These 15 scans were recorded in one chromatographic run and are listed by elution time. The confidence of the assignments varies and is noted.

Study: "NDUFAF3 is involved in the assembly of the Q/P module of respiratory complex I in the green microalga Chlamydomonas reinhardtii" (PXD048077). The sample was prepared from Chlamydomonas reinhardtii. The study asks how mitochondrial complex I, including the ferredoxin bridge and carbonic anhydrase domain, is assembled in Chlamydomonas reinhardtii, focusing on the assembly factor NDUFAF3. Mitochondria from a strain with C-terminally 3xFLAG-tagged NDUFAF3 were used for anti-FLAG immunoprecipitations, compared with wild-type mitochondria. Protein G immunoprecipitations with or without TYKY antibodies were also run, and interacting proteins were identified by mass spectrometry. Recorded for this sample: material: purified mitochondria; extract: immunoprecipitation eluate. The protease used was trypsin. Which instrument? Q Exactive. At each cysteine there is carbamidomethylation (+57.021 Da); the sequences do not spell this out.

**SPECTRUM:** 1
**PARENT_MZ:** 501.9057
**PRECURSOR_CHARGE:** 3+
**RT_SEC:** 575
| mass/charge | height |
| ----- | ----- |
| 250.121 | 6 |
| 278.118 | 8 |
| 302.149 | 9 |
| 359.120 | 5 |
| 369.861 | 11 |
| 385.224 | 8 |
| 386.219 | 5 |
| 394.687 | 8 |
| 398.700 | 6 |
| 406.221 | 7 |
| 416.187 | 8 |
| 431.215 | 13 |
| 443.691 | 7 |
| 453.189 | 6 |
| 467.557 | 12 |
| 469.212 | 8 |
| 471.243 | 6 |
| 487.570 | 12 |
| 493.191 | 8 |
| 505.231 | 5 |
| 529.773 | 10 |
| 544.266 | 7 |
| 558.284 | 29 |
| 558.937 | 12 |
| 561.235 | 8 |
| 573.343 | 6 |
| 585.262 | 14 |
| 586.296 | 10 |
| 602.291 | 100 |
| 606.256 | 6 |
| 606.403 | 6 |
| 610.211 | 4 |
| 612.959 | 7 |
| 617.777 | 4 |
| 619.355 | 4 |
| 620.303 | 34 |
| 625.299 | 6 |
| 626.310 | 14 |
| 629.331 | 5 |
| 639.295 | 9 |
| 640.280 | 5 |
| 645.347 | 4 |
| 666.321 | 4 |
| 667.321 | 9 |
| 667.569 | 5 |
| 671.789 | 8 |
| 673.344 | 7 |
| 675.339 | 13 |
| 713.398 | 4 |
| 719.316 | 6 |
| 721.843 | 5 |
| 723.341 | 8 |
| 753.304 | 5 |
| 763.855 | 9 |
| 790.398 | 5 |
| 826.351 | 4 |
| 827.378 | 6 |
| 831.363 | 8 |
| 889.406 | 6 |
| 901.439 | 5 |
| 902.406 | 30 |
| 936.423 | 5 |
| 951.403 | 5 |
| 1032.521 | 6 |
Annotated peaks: 250.121 [a2], 278.118 [b2], 406.221 [a3], 416.187 [y7++], 505.231 [y4], 585.262 [y5-NH3], 602.291 [y5], 606.256 [b11-NH3++], 645.347 [a6], 673.344 [b6], 831.363 [y7], 902.406 [b8]
Likeliest peptide: NYRPAANDPNDTR
Probability correct: 90%
Competing matches: none

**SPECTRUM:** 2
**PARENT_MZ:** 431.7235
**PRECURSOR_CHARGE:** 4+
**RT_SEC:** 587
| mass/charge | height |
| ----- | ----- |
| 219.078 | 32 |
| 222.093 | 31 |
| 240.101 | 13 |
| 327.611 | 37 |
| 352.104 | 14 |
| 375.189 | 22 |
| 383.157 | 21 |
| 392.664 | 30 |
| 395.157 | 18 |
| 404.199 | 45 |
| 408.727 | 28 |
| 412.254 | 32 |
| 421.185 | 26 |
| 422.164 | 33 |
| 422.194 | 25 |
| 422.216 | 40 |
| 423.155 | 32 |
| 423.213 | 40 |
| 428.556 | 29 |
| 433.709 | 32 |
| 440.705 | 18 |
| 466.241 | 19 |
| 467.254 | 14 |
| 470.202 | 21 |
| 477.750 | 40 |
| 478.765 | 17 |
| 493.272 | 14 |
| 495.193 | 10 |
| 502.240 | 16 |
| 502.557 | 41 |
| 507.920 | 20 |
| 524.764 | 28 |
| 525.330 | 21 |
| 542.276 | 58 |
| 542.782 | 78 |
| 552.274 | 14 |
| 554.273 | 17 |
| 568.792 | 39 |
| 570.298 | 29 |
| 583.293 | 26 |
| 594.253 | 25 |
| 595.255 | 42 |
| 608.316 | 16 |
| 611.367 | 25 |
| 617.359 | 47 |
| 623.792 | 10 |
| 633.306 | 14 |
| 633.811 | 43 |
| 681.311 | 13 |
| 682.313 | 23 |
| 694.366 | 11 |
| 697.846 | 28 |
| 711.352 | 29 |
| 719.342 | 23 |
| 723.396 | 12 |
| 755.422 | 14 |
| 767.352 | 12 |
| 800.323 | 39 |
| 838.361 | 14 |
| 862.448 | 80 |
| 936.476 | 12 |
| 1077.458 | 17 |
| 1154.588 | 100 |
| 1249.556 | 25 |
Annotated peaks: 477.750 [y9++], 542.276 [y10++], 542.782 [y10++ iso1], 552.274 [b5-H2O], 568.792 [y11-H2O++], 570.298 [b5], 617.359 [y6], 633.306 [y12-NH3++], 936.476 [y9-H2O], 1154.588 [y11]
Likeliest peptide: ALEQQAEAEHKGDVAK
Probability correct: 90%
Competing matches: none

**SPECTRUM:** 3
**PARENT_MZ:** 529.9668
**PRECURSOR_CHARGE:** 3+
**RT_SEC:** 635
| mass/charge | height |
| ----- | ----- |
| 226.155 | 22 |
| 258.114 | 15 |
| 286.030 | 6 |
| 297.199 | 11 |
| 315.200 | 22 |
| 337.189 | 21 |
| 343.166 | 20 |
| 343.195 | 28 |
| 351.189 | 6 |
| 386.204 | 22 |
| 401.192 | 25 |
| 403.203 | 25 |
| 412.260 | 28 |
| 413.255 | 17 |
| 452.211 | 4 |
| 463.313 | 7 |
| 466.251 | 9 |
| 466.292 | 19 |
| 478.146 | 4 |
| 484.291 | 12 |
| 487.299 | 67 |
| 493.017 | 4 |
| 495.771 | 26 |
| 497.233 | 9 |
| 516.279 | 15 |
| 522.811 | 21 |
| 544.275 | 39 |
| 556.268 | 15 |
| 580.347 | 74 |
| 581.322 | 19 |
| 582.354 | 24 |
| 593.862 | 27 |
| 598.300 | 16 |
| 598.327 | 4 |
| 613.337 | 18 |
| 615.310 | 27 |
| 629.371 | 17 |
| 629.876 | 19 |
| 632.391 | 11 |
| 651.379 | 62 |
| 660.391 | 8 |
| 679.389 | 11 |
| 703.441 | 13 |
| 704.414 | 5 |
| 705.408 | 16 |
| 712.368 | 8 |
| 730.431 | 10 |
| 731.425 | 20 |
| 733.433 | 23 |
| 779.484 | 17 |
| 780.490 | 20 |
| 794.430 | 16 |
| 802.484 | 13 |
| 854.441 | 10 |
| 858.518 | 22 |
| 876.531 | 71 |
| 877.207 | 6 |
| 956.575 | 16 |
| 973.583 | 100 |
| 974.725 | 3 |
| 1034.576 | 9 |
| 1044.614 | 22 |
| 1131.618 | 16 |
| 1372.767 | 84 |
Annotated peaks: 226.155 [y2-H2O], 315.200 [y3], 337.189 [internal AAPP], 386.204 [internal KDAA], 412.260 [y4], 487.299 [y10++], 495.771 [b11-H2O++], 516.279 [a6], 522.811 [y11++], 544.275 [b6], 580.347 [y6], 593.862 [y13++], 615.310 [b7], 629.371 [y14++], 629.876 [y14++ iso1], 651.379 [y7], 712.368 [b8], 779.484 [y8], 876.531 [y9], 956.575 [y10-NH3], 973.583 [y10], 1044.614 [y11], 1372.767 [y15]
Likeliest peptide: SKDAAAAPPKAPAPAPK
Probability correct: 99%
Competing matches: none

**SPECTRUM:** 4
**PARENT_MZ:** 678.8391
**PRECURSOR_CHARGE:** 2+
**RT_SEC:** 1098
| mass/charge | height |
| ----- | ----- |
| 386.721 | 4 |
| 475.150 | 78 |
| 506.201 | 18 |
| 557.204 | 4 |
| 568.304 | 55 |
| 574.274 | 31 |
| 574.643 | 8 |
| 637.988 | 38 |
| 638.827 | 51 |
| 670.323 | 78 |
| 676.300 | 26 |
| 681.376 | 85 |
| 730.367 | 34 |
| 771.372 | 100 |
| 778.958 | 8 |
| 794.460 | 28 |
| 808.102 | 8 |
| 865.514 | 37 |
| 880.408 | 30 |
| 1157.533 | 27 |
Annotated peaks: 475.150 [b4-NH3], 568.304 [y4], 670.323 [prec-NH3++], 676.300 [b6], 681.376 [y5], 771.372 [b7-H2O], 794.460 [y6], 865.514 [y7]
Likeliest peptide: QSM[Oxidation]EALIHHFK
Probability correct: 90%
Competing matches: none

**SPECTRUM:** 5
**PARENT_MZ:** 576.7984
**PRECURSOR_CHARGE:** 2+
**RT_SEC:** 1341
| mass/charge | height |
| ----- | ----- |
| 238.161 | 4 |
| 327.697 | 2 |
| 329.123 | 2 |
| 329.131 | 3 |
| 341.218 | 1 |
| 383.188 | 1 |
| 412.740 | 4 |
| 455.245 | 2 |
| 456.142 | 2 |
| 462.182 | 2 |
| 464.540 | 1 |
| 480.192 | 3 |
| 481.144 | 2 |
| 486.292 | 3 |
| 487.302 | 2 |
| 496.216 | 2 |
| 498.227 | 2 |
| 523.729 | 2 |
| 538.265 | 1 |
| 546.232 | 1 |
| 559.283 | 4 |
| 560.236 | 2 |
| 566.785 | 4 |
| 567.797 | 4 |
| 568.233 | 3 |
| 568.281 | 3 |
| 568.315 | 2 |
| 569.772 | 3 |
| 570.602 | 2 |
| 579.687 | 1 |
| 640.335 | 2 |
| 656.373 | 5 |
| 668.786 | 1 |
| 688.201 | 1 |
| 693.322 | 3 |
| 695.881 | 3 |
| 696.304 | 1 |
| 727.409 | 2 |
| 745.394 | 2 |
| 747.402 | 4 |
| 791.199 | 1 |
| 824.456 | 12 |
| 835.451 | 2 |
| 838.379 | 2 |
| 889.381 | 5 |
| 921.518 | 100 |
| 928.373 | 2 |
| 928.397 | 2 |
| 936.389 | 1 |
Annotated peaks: 329.131 [b3], 412.740 [y8++], 567.797 [prec-H2O++], 568.281 [prec-NH3++], 656.373 [y6], 727.409 [y7], 824.456 [y8], 921.518 [y9]
Likeliest peptide: CAPPAPGLVDR
Probability correct: 90%
Competing matches: none

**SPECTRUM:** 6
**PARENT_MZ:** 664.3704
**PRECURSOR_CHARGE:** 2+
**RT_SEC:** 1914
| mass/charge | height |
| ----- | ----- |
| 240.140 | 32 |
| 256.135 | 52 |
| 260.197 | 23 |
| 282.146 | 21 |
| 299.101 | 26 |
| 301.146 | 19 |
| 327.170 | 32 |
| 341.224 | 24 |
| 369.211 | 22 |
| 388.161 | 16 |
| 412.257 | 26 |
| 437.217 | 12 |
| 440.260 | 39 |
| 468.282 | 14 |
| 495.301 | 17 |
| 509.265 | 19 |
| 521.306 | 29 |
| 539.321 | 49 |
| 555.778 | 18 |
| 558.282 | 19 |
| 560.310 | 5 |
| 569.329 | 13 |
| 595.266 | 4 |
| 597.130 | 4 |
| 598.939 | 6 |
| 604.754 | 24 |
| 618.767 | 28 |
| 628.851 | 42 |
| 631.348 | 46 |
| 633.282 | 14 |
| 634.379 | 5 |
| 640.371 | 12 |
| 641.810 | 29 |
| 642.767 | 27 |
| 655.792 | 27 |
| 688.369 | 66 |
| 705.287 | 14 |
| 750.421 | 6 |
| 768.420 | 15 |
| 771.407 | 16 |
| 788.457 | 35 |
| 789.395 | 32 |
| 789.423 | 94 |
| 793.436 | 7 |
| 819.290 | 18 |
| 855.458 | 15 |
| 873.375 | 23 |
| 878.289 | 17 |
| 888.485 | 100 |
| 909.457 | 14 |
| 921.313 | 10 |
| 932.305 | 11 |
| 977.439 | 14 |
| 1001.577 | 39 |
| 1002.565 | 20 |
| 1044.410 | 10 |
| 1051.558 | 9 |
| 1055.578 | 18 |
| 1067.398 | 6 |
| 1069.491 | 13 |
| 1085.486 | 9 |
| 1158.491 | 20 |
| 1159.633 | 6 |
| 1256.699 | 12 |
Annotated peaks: 327.170 [b4], 369.211 [internal PSAI], 468.282 [internal PSAIV], 521.306 [b6-H2O], 539.321 [b6], 560.310 [y6], 569.329 [internal PSAIVT], 628.851 [y14++], 631.348 [y7], 640.371 [b7], 688.369 [y8], 750.421 [b9-H2O], 768.420 [b9], 771.407 [y9-H2O], 789.423 [y9], 888.485 [y10], 1001.577 [y11], 1055.578 [y12-NH3], 1159.633 [y13], 1256.699 [y14]
Likeliest peptide: APSAIVTGAASGIGR
Probability correct: 99%
Competing matches: none

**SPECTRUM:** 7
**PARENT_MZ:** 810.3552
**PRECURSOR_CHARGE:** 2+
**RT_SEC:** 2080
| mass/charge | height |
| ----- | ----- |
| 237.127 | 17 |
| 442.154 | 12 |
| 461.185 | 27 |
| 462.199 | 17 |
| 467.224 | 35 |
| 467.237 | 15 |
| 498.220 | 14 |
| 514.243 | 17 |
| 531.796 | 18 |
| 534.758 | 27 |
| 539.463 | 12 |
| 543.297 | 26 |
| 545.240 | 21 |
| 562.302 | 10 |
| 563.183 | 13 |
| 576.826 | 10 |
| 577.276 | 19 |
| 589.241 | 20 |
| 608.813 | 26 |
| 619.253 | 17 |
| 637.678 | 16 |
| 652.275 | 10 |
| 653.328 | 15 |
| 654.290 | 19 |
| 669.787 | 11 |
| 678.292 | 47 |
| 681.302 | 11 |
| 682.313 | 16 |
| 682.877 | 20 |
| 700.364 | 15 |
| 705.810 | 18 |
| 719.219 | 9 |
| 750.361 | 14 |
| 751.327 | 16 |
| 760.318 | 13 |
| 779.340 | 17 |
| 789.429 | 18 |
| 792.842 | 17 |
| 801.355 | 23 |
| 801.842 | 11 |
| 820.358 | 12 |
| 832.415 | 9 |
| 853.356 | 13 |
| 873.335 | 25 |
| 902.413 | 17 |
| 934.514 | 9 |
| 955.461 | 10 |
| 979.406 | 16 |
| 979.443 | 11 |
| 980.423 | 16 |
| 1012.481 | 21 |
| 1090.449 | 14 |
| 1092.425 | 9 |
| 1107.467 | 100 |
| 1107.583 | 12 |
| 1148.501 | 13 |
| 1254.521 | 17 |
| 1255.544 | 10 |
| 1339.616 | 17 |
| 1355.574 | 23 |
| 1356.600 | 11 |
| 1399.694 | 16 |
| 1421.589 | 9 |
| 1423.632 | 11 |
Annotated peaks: 545.240 [y9-H2O++], 577.276 [y4], 619.253 [y10-NH3++], 669.787 [y11-NH3++], 678.292 [y11++], 801.355 [prec-H2O++], 801.842 [prec-NH3++], 979.406 [y8], 1090.449 [y9-NH3], 1107.467 [y9], 1254.521 [y10], 1355.574 [y11]
Likeliest peptide: TYTFQDDATCELR
Probability correct: 90%
Competing matches: none

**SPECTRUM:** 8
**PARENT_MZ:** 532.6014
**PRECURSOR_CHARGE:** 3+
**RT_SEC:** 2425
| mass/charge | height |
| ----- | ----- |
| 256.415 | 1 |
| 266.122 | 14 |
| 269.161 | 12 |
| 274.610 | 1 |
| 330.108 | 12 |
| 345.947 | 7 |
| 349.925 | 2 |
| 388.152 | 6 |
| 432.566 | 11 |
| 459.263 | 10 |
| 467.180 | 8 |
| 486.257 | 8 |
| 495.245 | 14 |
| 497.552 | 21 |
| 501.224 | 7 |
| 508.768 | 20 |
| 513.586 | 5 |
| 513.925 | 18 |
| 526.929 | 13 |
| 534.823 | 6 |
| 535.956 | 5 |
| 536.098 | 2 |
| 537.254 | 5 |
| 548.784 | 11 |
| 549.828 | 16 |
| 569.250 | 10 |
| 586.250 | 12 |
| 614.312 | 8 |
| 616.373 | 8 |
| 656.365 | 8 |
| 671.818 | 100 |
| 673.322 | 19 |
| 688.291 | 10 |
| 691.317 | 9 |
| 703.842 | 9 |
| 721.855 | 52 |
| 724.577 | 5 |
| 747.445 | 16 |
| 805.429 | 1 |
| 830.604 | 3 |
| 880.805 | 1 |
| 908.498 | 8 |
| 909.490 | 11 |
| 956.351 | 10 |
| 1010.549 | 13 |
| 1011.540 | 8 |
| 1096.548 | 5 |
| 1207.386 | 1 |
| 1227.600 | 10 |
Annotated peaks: 513.586 [y13+++], 526.929 [prec-NH3+++], 548.784 [y9++], 569.250 [b6-H2O], 614.312 [y10++], 616.373 [y5], 671.818 [y11++], 688.291 [b7], 908.498 [y7], 1096.548 [y9], 1227.600 [y10]
Likeliest peptide: GPVDMSTYEEALKR
Probability correct: 90%
Competing matches: none

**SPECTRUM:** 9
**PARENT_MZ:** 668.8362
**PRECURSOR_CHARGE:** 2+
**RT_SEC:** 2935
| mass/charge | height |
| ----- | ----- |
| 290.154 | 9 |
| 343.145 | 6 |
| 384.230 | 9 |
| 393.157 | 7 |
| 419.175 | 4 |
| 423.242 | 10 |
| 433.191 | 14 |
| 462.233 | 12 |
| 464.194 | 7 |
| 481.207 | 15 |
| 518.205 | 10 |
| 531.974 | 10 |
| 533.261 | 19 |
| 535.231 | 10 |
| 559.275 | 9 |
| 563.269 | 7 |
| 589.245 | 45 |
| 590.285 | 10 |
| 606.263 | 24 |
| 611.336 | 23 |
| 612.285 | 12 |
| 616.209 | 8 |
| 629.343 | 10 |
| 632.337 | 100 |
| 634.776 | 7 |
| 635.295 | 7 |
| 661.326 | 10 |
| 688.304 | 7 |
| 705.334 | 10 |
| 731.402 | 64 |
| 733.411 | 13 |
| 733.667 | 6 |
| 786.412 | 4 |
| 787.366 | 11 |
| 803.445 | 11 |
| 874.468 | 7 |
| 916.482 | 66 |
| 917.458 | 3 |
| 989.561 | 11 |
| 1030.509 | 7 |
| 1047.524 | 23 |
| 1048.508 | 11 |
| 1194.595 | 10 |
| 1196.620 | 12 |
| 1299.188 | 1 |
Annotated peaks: 290.154 [b3], 393.157 [internal FMN], 462.233 [y4], 464.194 [internal AFMN], 518.205 [b5-NH3], 533.261 [y5], 535.231 [b5], 589.245 [b6-NH3], 606.263 [b6], 632.337 [y6], 688.304 [b7-NH3], 705.334 [b7], 731.402 [y7], 786.412 [b8-H2O], 787.366 [b8-NH3], 916.482 [y9], 1030.509 [b11-NH3], 1047.524 [b11], 1194.595 [y11]
Likeliest peptide: AAFMNAVVAATDR
Probability correct: 99%
Competing matches: none

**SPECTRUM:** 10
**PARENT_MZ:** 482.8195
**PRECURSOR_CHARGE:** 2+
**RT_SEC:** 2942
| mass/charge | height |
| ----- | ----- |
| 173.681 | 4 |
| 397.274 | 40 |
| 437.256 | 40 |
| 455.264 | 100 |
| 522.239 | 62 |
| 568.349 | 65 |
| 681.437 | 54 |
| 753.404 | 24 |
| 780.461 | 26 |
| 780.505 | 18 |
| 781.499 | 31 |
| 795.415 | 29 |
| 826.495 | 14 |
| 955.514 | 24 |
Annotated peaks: 455.264 [y5], 568.349 [y6], 681.437 [y7], 780.505 [y8]
Likeliest peptide: ALVLLPGGPK
Probability correct: 90%
Competing matches: none

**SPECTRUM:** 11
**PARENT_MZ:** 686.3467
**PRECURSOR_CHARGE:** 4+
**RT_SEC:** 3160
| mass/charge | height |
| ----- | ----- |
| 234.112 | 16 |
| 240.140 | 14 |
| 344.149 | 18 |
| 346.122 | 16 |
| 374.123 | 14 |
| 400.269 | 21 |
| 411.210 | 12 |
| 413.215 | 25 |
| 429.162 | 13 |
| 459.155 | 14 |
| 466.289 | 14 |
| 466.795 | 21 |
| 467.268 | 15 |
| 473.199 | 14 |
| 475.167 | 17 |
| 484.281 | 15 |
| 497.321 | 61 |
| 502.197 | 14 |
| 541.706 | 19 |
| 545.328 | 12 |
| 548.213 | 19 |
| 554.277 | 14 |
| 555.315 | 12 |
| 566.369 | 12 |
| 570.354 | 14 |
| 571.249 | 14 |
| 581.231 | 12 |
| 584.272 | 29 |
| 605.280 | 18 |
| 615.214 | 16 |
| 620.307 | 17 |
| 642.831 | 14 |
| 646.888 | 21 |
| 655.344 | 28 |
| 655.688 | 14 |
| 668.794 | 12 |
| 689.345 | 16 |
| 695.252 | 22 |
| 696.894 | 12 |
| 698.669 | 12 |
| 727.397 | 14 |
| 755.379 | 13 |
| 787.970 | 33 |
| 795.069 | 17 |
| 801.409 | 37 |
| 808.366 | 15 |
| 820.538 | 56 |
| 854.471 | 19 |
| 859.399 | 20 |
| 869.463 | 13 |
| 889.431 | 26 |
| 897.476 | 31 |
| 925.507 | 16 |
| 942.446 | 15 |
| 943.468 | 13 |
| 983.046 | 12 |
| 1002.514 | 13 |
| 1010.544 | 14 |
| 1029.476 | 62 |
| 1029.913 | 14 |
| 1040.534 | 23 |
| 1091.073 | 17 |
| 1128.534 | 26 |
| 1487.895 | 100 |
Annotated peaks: 374.123 [internal DEE], 400.269 [y3], 466.289 [y8-H2O++], 475.167 [internal TDEE], 497.321 [y4], 655.344 [y17+++], 787.970 [y14++], 820.538 [y7], 1487.895 [y13]
Likeliest peptide: DNLGYTDEEMSPVDVKEPILPKPR
Probability correct: 90%
Competing matches: none

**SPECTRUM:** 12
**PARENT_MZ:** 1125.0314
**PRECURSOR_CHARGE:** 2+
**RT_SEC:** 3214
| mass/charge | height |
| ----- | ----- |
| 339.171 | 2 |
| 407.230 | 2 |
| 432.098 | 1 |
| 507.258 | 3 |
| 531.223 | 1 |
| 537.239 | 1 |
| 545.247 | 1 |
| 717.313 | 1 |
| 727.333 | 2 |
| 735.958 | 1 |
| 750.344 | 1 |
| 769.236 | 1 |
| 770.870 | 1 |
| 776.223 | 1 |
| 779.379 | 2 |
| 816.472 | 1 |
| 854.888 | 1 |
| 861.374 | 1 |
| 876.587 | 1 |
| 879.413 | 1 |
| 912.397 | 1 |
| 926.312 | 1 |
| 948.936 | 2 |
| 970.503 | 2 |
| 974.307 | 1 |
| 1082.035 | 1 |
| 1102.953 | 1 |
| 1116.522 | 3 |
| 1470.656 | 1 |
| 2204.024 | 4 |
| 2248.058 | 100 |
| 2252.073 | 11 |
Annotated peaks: 407.230 [y3], 507.258 [b6-H2O], 948.936 [y16++], 1116.522 [prec-NH3++]
Likeliest peptide: [Gln->pyro-Glu]-QAGLTAYNHNLDTSPEFYPK
Probability correct: 60%
Competing matches: something else (confidence 40%)

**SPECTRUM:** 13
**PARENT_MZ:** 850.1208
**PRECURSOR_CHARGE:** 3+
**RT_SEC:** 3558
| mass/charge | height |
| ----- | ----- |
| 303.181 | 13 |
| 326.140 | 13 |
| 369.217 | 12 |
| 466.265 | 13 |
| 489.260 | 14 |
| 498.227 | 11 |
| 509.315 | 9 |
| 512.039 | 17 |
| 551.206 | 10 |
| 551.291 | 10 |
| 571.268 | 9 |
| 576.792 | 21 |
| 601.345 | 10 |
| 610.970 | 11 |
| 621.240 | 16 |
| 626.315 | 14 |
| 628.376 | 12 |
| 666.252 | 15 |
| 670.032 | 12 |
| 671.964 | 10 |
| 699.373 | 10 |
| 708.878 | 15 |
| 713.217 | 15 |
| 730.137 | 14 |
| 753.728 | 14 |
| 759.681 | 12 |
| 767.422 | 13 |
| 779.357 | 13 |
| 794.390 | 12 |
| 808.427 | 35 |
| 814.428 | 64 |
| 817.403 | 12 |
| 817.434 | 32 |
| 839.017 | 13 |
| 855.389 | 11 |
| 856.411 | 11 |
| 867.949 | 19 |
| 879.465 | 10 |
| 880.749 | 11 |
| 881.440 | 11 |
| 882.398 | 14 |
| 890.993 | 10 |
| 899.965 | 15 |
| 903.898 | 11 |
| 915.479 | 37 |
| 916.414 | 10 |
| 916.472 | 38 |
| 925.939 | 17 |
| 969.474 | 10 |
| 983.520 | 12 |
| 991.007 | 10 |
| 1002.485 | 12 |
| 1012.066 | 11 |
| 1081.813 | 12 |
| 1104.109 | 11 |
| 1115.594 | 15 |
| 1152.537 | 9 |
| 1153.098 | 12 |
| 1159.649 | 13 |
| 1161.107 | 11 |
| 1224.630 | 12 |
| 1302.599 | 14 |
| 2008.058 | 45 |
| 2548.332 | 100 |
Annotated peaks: 326.140 [b3-NH3], 369.217 [internal SPLA], 466.265 [internal PSPLA], 576.792 [b11++], 808.427 [b16-H2O++], 814.428 [y8], 817.434 [b16++], 867.949 [b17++], 915.479 [y9], 1115.594 [y11], 1153.098 [b23++], 1161.107 [y23++], 2548.332 [prec]
Likeliest peptide: INDPNSQAKPSPLASITGADVLDPK
Probability correct: 90%
Competing matches: none

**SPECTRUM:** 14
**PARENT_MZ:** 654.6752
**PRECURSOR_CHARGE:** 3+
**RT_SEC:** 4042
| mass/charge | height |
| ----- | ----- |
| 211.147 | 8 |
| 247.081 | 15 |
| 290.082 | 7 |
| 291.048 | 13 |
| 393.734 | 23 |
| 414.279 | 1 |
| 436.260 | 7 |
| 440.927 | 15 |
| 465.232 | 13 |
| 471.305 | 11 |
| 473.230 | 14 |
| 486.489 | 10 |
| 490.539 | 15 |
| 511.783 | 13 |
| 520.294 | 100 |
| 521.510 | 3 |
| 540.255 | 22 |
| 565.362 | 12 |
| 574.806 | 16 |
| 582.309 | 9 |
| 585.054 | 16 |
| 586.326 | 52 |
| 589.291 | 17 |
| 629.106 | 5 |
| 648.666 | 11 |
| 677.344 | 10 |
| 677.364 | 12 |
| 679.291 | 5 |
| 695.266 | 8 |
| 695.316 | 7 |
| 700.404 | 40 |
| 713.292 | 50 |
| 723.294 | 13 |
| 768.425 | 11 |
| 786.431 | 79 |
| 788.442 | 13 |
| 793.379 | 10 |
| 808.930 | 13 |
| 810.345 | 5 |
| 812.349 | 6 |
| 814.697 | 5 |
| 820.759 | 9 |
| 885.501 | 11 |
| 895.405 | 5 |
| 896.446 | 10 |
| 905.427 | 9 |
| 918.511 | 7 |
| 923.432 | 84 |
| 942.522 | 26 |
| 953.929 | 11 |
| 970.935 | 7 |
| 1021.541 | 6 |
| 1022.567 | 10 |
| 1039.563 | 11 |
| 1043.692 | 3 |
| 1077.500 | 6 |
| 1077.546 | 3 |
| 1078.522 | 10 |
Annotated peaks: 414.279 [y4], 511.783 [y11-NH3++], 520.294 [y11++], 586.326 [y6], 648.666 [prec-H2O+++], 713.292 [b6], 768.425 [y8-H2O], 786.431 [y8], 810.345 [b7], 885.501 [y9], 905.427 [b8-H2O], 923.432 [b8], 942.522 [y10], 1022.567 [y11-NH3], 1039.563 [y11], 1077.500 [b10]
Likeliest peptide: DMDTHLPLPGVSIGDIGPK
Probability correct: 90%
Competing matches: none

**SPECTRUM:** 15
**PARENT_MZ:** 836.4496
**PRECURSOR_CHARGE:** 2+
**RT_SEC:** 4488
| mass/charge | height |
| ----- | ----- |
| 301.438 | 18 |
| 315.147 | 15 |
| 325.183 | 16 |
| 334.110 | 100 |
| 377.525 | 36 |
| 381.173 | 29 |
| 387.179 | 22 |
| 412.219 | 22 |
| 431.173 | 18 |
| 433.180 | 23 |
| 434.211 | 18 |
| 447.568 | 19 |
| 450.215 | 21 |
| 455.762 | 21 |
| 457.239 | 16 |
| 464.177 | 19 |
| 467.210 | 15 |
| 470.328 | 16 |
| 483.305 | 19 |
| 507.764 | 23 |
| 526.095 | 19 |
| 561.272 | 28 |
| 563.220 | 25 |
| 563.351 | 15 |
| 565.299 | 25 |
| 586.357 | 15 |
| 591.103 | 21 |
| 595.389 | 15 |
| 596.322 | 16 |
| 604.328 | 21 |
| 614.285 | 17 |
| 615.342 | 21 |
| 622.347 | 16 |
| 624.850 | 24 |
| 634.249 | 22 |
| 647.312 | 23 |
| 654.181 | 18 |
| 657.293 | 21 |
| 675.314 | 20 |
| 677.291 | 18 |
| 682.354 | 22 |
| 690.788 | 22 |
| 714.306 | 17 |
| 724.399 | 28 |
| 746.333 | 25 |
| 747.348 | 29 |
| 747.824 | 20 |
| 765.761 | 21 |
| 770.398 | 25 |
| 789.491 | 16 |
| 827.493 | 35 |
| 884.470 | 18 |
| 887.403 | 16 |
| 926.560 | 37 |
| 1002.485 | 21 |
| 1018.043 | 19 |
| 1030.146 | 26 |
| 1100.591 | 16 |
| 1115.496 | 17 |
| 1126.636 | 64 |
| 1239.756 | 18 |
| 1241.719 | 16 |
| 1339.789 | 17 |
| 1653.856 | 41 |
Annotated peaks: 334.110 [b3], 433.180 [b4], 470.328 [y4], 647.312 [a6], 657.293 [b6-H2O], 675.314 [b6], 746.333 [b7], 827.493 [y7], 926.560 [y8], 1126.636 [y10]
Likeliest peptide: ADM[Oxidation]VIEAVIEDIPLK
Probability correct: 99%
Competing matches: none